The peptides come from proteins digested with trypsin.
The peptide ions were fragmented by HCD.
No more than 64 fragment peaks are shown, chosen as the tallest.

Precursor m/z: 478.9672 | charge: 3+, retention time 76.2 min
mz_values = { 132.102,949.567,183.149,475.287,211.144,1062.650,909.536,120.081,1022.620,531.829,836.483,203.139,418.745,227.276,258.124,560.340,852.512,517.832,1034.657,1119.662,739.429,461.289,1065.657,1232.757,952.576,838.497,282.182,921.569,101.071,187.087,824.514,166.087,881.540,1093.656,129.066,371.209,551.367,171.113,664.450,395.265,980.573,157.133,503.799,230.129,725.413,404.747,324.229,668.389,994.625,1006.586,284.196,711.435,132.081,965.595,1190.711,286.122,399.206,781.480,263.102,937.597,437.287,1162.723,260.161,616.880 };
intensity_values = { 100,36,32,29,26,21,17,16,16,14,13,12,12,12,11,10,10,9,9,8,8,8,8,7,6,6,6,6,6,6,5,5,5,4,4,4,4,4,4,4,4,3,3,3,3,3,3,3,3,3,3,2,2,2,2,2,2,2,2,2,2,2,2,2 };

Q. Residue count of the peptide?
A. A total of 14 residues.

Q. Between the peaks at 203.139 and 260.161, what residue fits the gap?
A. The peaks are 57.022 apart, matching glycine (G) with residue mass 57.021.

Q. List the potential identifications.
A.
* LPLALRPGMLIGAL - confident

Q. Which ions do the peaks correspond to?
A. y1 at 132.102, b9 at 949.567, a2 at 183.149, b9 2+ at 475.287, b2 at 211.144, b10 at 1062.650, b10 2+ at 531.829, y2 at 203.139, a10 at 1034.657, b12 at 1232.757, internal PLA at 282.182, a9 at 921.569, internal GA-CO at 101.071, internal GA at 129.066, internal PLALR at 551.367, internal IG at 171.113, b6 at 664.450, b4 at 395.265, b3 at 324.229, internal LIG at 284.196, internal PGM at 286.122, internal PGML at 399.206, y3 at 260.161, b12 2+ at 616.880